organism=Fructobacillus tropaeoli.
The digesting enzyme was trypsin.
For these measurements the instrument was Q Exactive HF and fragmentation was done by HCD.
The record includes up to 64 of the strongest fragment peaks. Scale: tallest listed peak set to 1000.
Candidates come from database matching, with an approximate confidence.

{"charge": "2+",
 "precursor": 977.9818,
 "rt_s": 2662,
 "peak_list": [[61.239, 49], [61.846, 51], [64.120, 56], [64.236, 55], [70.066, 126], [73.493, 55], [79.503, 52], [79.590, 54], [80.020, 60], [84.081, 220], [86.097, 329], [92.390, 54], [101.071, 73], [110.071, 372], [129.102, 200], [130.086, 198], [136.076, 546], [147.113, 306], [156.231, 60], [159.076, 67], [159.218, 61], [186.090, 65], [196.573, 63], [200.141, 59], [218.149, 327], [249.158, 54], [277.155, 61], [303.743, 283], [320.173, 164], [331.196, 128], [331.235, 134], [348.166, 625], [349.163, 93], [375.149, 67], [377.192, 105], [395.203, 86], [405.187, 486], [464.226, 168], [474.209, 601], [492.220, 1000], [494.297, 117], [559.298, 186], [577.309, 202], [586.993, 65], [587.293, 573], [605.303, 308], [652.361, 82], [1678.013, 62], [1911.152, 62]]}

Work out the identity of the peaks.
147.113 [y1 +K], 218.149 [y2 +A], 331.235 [y3 +L], 494.297 [y4 +Y], 652.361 [y6 +GT], 348.166 [b3 +[-17.0265]-QVH], 405.187 [b4 +G], 492.220 [b5 +S], 605.303 [b6 +L], 129.102 [y1-H2O], 130.086 [y1-NH3], 200.141 [y2-H2O], 474.209 [b5-H2O], 587.293 [b6-H2O], 320.173 [a3], 377.192 [a4], 464.226 [a5], 577.309 [a6], 159.076 [int. TG], 249.158 [int. YL-CO], 277.155 [int. YL], 395.203 [int. HGSL], 70.066 [imm. P], 84.081 [imm. K-NH3], 86.097 [imm. L/I], 101.071 [imm. Q], 110.071 [imm. H], 136.076 [imm. Y]

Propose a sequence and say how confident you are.
[-17.0265]-QVHGSLPETGENAGTYLAK [confident]

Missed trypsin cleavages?
No site was missed.

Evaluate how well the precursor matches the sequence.
Theoretical m/z = 977.9789, thus error = +3.0 ppm.

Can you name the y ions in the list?
y1, y2, y3, y4 and y6.